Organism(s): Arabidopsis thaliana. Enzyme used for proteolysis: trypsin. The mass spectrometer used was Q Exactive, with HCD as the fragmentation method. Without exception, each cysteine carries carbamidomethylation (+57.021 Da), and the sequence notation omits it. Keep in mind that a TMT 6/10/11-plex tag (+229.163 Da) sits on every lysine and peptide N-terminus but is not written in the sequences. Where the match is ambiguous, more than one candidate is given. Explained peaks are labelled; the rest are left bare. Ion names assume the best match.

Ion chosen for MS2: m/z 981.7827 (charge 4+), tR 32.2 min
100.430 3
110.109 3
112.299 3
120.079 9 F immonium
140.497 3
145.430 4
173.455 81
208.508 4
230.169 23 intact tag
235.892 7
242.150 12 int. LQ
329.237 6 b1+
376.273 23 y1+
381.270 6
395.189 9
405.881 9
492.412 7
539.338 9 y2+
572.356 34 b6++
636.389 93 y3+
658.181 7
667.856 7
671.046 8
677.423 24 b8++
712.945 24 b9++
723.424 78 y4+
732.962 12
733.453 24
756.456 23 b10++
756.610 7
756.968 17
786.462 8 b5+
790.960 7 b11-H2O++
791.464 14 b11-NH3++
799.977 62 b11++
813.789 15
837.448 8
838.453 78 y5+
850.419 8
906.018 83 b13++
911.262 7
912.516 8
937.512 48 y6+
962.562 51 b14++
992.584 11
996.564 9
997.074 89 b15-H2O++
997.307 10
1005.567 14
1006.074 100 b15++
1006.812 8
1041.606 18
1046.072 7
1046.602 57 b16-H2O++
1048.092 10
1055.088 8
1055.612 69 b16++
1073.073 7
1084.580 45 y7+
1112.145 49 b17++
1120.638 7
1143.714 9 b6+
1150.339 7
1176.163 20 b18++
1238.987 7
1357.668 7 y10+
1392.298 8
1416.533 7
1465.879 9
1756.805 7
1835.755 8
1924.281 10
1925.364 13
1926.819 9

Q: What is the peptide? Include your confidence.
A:
1. VNITEKPIASSPDLSVLQSEDSAFVDSPYK 0.99

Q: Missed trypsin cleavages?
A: Missed sites: 0.

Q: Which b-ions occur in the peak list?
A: b1, b5, b6, b8, b9, b10, b11, b13, b14, b15, b16, b17 and b18.